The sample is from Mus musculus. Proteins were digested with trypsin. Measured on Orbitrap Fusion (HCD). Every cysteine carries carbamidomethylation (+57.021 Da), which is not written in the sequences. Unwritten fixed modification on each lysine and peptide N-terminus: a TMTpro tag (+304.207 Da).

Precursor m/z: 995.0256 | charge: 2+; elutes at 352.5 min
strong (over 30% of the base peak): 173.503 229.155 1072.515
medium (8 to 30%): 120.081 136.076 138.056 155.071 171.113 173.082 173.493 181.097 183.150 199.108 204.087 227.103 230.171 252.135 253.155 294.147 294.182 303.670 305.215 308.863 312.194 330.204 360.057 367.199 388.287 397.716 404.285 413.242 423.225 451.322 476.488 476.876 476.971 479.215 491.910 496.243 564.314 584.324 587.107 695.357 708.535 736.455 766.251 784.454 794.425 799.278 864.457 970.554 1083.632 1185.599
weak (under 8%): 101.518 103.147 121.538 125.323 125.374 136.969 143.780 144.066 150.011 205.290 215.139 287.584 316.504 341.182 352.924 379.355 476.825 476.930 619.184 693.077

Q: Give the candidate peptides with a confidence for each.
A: VCMVYDLYPTLTPL (prob. 0.99)

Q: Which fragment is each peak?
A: y(2) = 229.155, y(3) = 330.204, b(1) = 404.285, b(2) = 564.314, b(3) = 695.357, b(4) = 794.425, b(6) = 1072.515, b(7) = 1185.599, y(3)-H2O = 312.194, int PTLT = 413.242, immonium Y = 136.076, whole tag = 305.215

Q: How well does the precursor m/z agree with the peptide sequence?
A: With a calculated m/z of 995.0235, the error comes to +2.2 ppm.

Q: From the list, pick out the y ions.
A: y2 and y3.

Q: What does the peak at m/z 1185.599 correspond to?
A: m/z 1185.599 represents b(7), namely the first 7 residues (VCMVYDL), charge 1+.

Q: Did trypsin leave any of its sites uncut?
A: Count: 0.